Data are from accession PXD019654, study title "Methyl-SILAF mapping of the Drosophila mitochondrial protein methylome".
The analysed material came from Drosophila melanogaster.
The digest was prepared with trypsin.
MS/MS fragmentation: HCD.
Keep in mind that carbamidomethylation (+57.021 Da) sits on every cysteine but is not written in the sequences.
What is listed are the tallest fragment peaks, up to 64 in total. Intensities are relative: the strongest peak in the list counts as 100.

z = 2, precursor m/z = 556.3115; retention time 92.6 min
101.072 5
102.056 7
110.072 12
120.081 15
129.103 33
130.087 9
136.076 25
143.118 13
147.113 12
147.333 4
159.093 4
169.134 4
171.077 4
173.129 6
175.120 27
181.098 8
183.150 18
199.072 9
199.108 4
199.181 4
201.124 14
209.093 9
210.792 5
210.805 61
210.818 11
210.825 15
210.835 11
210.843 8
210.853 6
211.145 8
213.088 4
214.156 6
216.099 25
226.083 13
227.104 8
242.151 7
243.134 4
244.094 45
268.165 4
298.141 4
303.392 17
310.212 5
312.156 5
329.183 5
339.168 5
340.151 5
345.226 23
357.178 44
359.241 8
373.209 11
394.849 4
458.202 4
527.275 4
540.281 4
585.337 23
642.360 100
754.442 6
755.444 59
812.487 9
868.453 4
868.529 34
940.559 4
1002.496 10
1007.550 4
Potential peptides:
* NELLGPEALR | confident
Molecular formula: C48H82N14O16 | Monoisotopic mass: 1110.6033 Da | Mass error: +4.6 ppm | Intensity explained: 49% | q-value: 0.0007 | Precursor neutral mass: 1110.608 Da | Residues the ladder does not order: N1-E2, P6-E7, A8-L9
Ions assigned:
E immonium: 102.06
y1: 175.12
int. PE-CO: 199.11
int. PE-H2O: 209.09
a2: 216.10
b2-H2O: 226.08
int. PE: 227.10
int. EL: 243.13
b2: 244.09
int. LGP: 268.17
int. PEA: 298.14
a3: 329.18
b3-H2O: 339.17
b3-NH3: 340.15
b3: 357.18
y3: 359.24
y5: 585.34
y6: 642.36
y7: 755.44
y8: 868.53